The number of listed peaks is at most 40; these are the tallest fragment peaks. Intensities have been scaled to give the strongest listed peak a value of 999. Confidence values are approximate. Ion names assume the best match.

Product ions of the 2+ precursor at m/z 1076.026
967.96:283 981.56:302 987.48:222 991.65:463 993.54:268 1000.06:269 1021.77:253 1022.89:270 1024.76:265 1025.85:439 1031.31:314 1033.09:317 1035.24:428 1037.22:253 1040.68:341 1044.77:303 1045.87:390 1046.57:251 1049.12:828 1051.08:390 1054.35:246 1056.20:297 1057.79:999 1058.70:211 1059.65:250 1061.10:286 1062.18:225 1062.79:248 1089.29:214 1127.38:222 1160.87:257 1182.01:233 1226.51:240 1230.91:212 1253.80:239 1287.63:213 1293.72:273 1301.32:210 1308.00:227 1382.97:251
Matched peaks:
991.65 → y9
1253.80 → y11
1382.97 → y12
1160.87 → b9
1308.00 → b10
What it could be:
1. HYNIQIEYVFPDAGEVEK (0.90)
Mods: none | Intensity explained: 12% | Backbone bonds with an ion: 4 of 17 | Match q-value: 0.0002

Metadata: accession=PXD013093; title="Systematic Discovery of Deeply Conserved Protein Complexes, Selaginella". The sample comes from Selaginella moellendorffii. Sample conditions: run type: fraction series; material: green tissue; extract: native protein extract, size exclusion chromatography; fraction: SEC fraction 12. Proteins were cut into peptides with trypsin. The measurements were made on Orbitrap Fusion Lumos. Low-resolution MS/MS; allow 0.5 m/z on fragment masses.